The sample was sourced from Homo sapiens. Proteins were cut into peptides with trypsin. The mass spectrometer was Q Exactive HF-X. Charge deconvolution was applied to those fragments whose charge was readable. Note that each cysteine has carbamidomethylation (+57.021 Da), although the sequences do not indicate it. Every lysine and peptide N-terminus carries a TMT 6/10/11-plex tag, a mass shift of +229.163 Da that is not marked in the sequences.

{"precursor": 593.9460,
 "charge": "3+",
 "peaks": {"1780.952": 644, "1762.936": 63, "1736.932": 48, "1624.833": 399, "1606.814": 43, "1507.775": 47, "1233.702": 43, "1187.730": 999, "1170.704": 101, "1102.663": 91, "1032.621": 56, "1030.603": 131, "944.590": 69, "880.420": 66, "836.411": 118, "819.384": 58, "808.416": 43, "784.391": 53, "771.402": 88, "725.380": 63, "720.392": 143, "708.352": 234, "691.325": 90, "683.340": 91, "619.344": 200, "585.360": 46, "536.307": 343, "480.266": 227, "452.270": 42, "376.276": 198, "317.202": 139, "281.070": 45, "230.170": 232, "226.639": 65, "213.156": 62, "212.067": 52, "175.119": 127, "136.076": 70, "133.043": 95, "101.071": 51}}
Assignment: SYNNQCTM(+15.99)CK (0.99)
Modifications: oxidation on M8
Monoisotopic mass: 1778.8156 Da
Error: +0.3 ppm
Cleavages seen: 8 of 9
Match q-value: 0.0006
Ion assignments: [(101.071, "Imm-Q"), (133.043, "Imm-C(cam)"), (136.076, "Imm-Y"), (230.170, "cleaved tag"), (317.202, "b1"), (376.276, "y1"), (452.270, "a2"), (480.266, "b2"), (536.307, "y2"), (619.344, "y3-CH4SO"), (683.340, "y3"), (691.325, "b4-NH3"), (708.352, "b4"), (720.392, "y4-CH4SO"), (784.391, "y4"), (808.416, "a5"), (819.384, "b5-NH3"), (836.411, "b5"), (880.420, "y5-CH4SO")]